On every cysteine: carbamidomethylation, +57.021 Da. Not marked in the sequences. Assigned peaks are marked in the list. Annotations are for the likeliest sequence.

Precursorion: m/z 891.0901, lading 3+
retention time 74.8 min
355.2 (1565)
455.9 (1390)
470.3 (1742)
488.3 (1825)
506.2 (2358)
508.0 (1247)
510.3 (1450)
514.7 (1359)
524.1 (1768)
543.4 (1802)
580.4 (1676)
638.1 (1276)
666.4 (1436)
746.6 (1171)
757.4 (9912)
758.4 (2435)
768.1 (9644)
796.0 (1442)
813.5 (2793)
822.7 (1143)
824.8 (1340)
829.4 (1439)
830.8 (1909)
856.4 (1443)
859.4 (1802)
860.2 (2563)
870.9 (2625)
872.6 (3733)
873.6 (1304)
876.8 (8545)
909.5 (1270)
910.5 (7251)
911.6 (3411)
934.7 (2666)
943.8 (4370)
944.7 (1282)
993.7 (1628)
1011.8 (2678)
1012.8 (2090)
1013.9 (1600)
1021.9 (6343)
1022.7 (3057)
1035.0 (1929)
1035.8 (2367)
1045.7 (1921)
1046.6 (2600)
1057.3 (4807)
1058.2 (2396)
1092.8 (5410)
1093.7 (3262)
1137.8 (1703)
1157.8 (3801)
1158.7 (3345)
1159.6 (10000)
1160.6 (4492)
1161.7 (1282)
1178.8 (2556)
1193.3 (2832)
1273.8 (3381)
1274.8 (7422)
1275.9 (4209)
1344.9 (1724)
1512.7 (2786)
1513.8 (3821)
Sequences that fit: no confident match
Observed mass: 2670.248 Da

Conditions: Taxon: Trypanosoma brucei brucei TREU927. Reduction (TCEP), alkylation (iodoacetamide), Lys-C and trypsin digestion, Sep-Pak tC18 cleanup; LC-MS/MS on LTQ Orbitrap Elite, 120,000 resolution MS1, ion trap fragmentation. Sample conditions: strain: TREU927; material: affinity-purified mitoribosomal small subunit assembly intermediate. Digestion protease: trypsin. Instrument for these spectra: LTQ Orbitrap Elite. MS2 resolution: low (0.5 m/z tolerance).